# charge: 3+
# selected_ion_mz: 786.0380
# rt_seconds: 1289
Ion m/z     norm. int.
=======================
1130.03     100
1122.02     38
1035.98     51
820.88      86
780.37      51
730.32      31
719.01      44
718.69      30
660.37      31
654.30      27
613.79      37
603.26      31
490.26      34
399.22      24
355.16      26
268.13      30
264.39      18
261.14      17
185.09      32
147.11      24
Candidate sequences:
1) PSTSTEIGNKDEDANHAVTNQK [high]
Molecular formula: C95H154N30O40; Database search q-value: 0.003; Residues whose order the peaks leave open: S4-E6, G8-D11, E12-N15, A17-V18, T19-Q21
Peak annotations:
| m/z | ion |
|---|---|
| 147.11 | y1 |
| 490.26 | y4 |
| 660.37 | y6 |
| 399.22 | y7^2 |
| 613.79 | y11^2 |
| 820.88 | y15^2 |
| 1035.98 | y19^2 |
| 1130.03 | y21^2 |
| 185.09 | b2 |
| 603.26 | b6 |
| 268.13 | b3-H2O |
| 355.16 | b4-H2O |
| 780.37 | p-NH3^3 |

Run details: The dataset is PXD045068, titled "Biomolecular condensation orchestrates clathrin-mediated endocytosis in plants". The origin of the sample is Arabidopsis thaliana. Sample conditions: strain: PSB-D; material: cell suspension culture. Protein cleavage by trypsin. Instrument of acquisition: Q Exactive.